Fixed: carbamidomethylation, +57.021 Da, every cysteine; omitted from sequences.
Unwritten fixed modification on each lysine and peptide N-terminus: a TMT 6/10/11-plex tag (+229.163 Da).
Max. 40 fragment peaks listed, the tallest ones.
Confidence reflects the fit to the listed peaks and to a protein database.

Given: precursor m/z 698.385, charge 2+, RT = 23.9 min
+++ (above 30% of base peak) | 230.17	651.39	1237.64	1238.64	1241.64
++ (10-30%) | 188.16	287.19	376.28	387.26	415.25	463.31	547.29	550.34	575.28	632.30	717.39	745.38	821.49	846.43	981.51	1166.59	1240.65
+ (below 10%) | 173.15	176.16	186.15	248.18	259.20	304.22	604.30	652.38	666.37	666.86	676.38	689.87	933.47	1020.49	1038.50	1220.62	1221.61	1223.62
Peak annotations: 376.28 [y1 +K] | 463.31 [y2 +S] | 550.34 [y3 +S] | 651.39 [y4 +T] | 821.49 [y6 +GI] | 981.51 [y7 +C] | 287.19 [b1 +G] | 415.25 [b2 +Q] | 575.28 [b3 +C] | 632.30 [b4 +G] | 745.38 [b5 +I] | 846.43 [b6 +T] | 933.47 [b7 +S] | 1020.49 [b8 +S] | 259.20 [a1] | 387.26 [a2] | 547.29 [a3] | 604.30 [a4] | 717.39 [a5] | 689.87 [p-NH3(2+)] | 230.17 [intact tag]
Best hit: GQCGITSSK - confident, 99%
Elemental formula: C52[13C]8H104N14[15N]2O19S
Explained intensity: 64%
Bonds covered: 8 of 8
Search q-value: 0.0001
Measured neutral mass: 1394.755 Da
Stretches of unproven order: none

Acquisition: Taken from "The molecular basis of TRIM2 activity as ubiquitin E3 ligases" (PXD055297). Species listed for the study: Homo sapiens and Mus musculus. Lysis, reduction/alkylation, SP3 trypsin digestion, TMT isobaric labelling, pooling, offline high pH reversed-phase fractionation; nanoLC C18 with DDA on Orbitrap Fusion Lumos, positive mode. The sample: method: TMT isobaric labelling, high pH reversed-phase fractionation, nanoLC-MS/MS DDA; fraction: fraction 11. Peptides were produced with trypsin as the protease. Fragmentation | HCD.